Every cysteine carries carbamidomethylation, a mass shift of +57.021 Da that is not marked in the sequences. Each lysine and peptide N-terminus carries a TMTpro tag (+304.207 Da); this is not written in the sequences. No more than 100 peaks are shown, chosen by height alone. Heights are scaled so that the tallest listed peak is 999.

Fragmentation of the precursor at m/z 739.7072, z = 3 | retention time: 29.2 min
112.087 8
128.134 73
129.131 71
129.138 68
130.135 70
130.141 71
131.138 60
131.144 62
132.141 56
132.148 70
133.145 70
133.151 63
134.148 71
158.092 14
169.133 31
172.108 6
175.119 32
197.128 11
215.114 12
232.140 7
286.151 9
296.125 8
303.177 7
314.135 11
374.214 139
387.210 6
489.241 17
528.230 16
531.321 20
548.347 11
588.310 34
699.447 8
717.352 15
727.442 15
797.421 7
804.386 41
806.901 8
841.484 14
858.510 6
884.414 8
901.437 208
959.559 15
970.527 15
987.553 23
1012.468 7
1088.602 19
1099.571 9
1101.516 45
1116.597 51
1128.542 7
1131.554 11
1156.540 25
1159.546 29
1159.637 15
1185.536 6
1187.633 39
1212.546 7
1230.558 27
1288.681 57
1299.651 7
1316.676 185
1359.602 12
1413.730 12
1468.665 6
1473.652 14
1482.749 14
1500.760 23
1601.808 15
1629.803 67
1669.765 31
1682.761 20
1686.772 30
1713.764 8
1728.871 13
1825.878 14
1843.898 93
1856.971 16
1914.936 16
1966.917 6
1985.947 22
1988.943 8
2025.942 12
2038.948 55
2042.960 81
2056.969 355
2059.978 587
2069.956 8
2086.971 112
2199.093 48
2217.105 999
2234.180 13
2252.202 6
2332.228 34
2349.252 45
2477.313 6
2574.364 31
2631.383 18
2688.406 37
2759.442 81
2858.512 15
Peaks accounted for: 175.119 (y1 +R); 232.140 (y2 +G); 303.177 (y3 +A); 374.214 (y4 +A); 489.241 (y5 +D); 588.310 (y6 +V); 717.352 (y7 +E); 804.386 (y8 +S); 901.437 (y9 +P); 1101.516 (y11 +AE); 1230.558 (y12 +E); 1359.602 (y13 +E); 1473.652 (y14 +N); 1669.765 (y16 +PV); 1825.878 (y17 +R); 548.347 (b2 +SR); 858.510 (b5 +PVN); 987.553 (b6 +E); 1116.597 (b7 +E); 1187.633 (b8 +A); 1316.676 (b9 +E); 1413.730 (b10 +P); 1500.760 (b11 +S); 1629.803 (b12 +E); 1728.871 (b13 +V); 1843.898 (b14 +D); 1914.936 (b15 +A); 158.092 (y1-NH3); 215.114 (y2-NH3); 286.151 (y3-NH3); 884.414 (y9-NH3); 1012.468 (y10-H2O); 1212.546 (y12-H2O); 531.321 (b2-NH3); 727.442 (b4-NH3); 841.484 (b5-NH3); 970.527 (b6-NH3); 1099.571 (b7-NH3); 1299.651 (b9-NH3); 1482.749 (b11-H2O); 959.559 (a6); 1088.602 (a7); 1159.637 (a8); 1288.681 (a9); 1601.808 (a12); 2217.105 (precursor); 296.125 (EPS-H2O internal); 314.135 (EPS internal); 528.230 (PSEVD internal); 112.087 (imm(R-NH3)); 128.134 (reporter); 129.131 (reporter); 129.138 (reporter); 130.135 (reporter); 130.141 (reporter); 131.138 (reporter); 131.144 (reporter); 132.141 (reporter); 132.148 (reporter); 133.145 (reporter); 133.151 (reporter); 134.148 (reporter)
Leading candidate: SRPVNEEAEPSEVDAAGR
Assignment confidence: 0.99
Runners-up: -
Cleavages seen: 16 of 17
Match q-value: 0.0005
Protein: Sperm antigen with calponin homology and coiled-coil domains 1 (Specc1, A0A0G2K5D7)
Location: 774-791
Taxon: Rattus norvegicus
Precursor neutral mass: 2216.100 Da
Peptide ends: one end was not made by the enzyme
Stretches of unproven order: P3-V4

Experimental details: The sample was prepared from Rattus norvegicus. Sample conditions: material: hippocampus; time: aged (70 weeks old at start); tmt mix: ethanol gavage and water gavage rats; fraction: 1. Digestion was done with trypsin. The mass spectrometer used for acquisition was Q Exactive HF.